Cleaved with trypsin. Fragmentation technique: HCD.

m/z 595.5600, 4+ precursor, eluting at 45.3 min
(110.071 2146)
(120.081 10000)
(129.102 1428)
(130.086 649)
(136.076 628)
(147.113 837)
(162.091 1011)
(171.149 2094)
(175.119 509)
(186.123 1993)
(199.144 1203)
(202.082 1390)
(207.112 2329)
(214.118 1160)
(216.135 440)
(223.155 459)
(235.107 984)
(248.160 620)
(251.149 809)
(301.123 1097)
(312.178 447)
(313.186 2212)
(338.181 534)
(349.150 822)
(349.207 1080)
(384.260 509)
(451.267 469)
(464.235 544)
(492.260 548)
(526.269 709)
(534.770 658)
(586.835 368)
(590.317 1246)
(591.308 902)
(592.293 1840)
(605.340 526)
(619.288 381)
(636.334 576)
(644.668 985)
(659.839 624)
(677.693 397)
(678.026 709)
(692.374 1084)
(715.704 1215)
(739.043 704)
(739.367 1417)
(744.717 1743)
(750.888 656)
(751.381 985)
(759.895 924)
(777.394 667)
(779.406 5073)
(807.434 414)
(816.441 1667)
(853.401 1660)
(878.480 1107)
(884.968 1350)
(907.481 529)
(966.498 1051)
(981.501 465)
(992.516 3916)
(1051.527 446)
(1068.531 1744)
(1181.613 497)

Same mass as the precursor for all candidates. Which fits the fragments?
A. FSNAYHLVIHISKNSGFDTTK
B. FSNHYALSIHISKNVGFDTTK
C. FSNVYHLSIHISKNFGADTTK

Selected: C, FSNVYHLSIHISKNFGADTTK. Matched b and y ions per candidate: 11 for A, 11 for B and 24 for C.

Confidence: 99%
Annotated peaks: 110.071 is imm. H, 120.081 is imm. F, 129.102 is y1-H2O, 130.086 is y1-NH3, 136.076 is imm. Y, 147.113 is y1, 186.123 is internal NV-CO, 202.082 is internal SN, 207.112 is a2, 214.118 is internal NV, 216.135 is internal SK, 223.155 is internal HL-CO, 235.107 is b2, 248.160 is y2, 251.149 is internal HL, 338.181 is internal HLS, 349.150 is b3, 349.207 is y3, 451.267 is internal HLSI, 464.235 is y4, 534.770 is y10++, 590.317 is y16+++, 591.308 is y11++, 592.293 is y6, 644.668 is y17+++, 659.839 is y12++, 677.693 is y18+++, 678.026 is y18+++ M+1, 715.704 is y19+++, 739.367 is y7, 744.717 is y20+++, 750.888 is y14-H2O++, 751.381 is y14-NH3++, 759.895 is y14++, 807.434 is y15-H2O++, 816.441 is y15++, 853.401 is y8, 884.968 is y16++, 966.498 is y17++, 981.501 is y9, 1068.531 is y10, 1181.613 is y11